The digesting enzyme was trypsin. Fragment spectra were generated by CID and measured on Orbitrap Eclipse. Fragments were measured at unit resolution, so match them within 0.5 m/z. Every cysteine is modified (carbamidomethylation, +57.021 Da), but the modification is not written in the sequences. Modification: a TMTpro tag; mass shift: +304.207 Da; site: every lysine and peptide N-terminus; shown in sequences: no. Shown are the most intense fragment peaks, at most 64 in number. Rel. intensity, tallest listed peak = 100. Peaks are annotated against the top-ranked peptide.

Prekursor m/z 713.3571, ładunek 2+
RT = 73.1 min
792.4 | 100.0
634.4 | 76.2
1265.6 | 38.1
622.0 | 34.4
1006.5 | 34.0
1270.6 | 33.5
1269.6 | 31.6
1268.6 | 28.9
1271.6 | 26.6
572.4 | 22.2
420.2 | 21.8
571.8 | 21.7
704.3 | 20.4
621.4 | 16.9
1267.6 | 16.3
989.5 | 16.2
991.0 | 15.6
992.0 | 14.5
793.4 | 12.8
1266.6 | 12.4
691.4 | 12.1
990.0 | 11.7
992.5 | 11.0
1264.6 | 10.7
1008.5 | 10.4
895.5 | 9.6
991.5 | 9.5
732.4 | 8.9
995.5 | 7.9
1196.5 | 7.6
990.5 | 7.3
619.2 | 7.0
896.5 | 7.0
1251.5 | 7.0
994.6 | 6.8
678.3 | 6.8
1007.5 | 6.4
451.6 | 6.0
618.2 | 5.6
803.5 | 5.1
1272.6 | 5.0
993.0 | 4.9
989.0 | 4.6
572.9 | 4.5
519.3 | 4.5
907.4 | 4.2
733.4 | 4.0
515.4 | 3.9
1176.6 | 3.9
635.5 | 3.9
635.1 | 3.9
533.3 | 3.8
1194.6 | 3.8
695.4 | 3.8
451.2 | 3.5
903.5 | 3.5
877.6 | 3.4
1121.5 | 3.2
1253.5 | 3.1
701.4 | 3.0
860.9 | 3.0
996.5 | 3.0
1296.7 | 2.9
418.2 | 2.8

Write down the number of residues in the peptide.
The peptide has 9 residues.

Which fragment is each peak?
y3 = 418.2; y5 = 691.4; y6 = 792.4; y7 = 907.4; y8 = 1006.5; b1 = 420.2; b2 = 519.3; b3 = 634.4; b6 = 1008.5; b7 = 1194.6; b8 = 1251.5; y8-NH3 = 989.5; b5-H2O = 903.5; b7-H2O = 1176.6; precursor-H2O++ = 704.3; y6 isotope = 793.4; y8 isotope = 1007.5

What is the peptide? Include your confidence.
DVDTWSWGR
ID confidence: almost certain, 99%

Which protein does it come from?
Penicillin amidase (KY5_3385c, A0A291QA90), residues 788 to 796.

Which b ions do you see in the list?
b1, b2, b3, b6, b7 and b8.

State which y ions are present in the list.
y3, y5, y6, y7 and y8.

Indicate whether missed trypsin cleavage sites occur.
The peptide contains none.